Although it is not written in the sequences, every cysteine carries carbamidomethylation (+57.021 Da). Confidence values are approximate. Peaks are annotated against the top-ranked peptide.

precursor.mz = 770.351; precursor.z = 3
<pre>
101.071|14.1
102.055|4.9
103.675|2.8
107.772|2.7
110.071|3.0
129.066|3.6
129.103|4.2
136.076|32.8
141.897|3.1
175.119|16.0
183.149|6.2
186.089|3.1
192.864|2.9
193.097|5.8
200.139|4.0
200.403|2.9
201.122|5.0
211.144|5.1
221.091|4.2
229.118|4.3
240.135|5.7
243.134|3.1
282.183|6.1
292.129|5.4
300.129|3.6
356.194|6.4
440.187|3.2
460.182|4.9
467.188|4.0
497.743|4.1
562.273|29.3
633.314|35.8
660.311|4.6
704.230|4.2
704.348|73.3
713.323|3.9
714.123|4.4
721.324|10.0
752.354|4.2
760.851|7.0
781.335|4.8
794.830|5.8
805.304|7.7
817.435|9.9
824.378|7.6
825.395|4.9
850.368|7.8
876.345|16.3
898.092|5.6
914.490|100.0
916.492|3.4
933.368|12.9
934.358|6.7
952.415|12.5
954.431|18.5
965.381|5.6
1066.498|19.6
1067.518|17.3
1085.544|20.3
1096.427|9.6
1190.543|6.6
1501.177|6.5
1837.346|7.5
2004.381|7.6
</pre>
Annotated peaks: 175.119 -> y1 | 562.273 -> y5 | 633.314 -> y6 | 704.348 -> y7 | 817.435 -> y8 | 914.490 -> y9 | 1085.544 -> y11 | 805.304 -> b6 | 876.345 -> b7 | 933.368 -> b8 | 467.188 -> b8^2+ | 1096.427 -> b9 | 794.830 -> b14-NH3^2+ | 129.066 -> internal-AG | 183.149 -> internal-PL-CO | 186.089 -> internal-QG | 193.097 -> internal-GY-CO | 211.144 -> internal-PL | 221.091 -> internal-GY | 282.183 -> internal-PLA | 292.129 -> internal-YQ | 300.129 -> internal-QGN | 101.071 -> Q immonium | 102.055 -> E immonium | 136.076 -> Y immonium
Putative peptide: RCEQCAAGYQGNPLAAGGICR (99%)
Mods: only the fixed ones
Calculated monoisotopic mass: 2308.0259 Da
Bond coverage: 11 of 20
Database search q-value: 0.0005
Order not shown by the fragments: R1-A6, G11-N12, G17-C20

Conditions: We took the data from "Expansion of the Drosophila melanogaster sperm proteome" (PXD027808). The sample was sourced from Drosophila melanogaster. Proteomic analysis of sperm isolated from seminal vesicles of Drosophila melanogaster males to expand the sperm proteome. Sperm came from 7-day-old virgin and mated males, about 300 males pooled per replicate, with two biological replicates per condition planned. Sperm in LDS buffer with reducing agent, 1D SDS-PAGE, in-gel trypsin digestion; nano C18 EASY-spray column, 120 min acetonitrile gradient; Q Exactive, data-dependent Top 20 MS/MS. Conditions of this sample: strain: w1118; material: sperm from seminal vesicles; time: 7 days old; medium: cornmeal medium. For digestion, trypsin was used. The experiment used Q Exactive as its mass spectrometer.